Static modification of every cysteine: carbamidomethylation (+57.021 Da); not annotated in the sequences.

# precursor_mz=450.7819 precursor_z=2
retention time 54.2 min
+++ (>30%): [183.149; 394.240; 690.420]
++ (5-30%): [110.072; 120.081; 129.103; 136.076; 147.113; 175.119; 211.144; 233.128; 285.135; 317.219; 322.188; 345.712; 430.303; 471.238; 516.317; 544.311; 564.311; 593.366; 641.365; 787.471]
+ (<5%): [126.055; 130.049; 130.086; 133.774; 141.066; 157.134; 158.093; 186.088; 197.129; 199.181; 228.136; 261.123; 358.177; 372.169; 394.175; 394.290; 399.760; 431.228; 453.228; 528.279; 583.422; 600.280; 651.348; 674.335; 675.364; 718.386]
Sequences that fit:
#1 LPPYLGLK, 0.99
PTMs: none | Elemental formula: C45H73N9O10 | Theoretical neutral mass: 899.5480 Da | Error: +1.3 ppm | Cleavages seen: 7 of 7 | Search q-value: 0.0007 | From protein: Acetylcholine receptor subunit beta (Chrnb1, P09690) | Neutral mass: 899.549 Da
Fragment annotation: 147.113 y1, 317.219 y3, 430.303 y4, 593.366 y5, 690.420 y6, 345.712 y6²⁺, 787.471 y7, 394.240 y7²⁺, 211.144 b2, 641.365 b6, 129.103 y1-H2O, 130.086 y1-NH3, 183.149 a2, 233.128 int PY-CO, 261.123 int PY, 358.177 int PPY, 431.228 int PYLG, 528.279 int PPYLG, 544.311 int PYLGL, 136.076 immonium Y

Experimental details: The sample analysed here came from Mus musculus. Protein digestion was performed with trypsin. Run on Orbitrap Exploris 480, fragmented with HCD.